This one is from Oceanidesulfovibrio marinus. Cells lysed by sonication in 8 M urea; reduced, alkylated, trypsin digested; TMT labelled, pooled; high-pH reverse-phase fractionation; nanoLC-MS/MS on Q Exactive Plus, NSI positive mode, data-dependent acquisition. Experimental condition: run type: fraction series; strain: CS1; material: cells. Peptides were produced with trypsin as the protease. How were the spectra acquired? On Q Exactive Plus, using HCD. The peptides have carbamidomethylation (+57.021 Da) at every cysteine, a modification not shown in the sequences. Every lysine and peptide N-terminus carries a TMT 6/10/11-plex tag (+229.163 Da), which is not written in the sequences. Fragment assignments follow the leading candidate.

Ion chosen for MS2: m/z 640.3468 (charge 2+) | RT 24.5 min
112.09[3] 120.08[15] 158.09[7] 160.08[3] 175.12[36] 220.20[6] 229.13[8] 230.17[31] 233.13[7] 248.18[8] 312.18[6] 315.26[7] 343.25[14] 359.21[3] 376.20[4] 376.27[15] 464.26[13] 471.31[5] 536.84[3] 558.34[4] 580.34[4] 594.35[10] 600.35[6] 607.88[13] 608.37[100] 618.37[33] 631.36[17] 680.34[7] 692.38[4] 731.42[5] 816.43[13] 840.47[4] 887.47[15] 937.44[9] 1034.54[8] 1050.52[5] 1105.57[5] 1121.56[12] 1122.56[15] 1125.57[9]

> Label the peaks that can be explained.
175.12 is y1+; 230.17 is intact tag; 120.08 is imm. F; 887.47 is b6+; 343.25 is b1+; 464.26 is y4+; 816.43 is b5+; 937.44 is y8+; 1034.54 is b7+; 229.13 is y2-NH3+; 158.09 is y1-NH3+; 680.34 is y6+; 315.26 is a1+; 600.35 is b3+; 1105.57 is b8+; 471.31 is b2+; 376.20 is y3-NH3+; 112.09 is imm. R-NH3

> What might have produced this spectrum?
LQESEAFAR 99%

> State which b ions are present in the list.
b1, b2, b3, b5, b6, b7 and b8.

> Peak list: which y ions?
y1, y4, y6 and y8.

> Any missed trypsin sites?
No missed cleavages.

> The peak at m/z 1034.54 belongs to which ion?
m/z 1034.54 is identified as b7+, representing the first 7 residues (LQESEAF), charge 1+.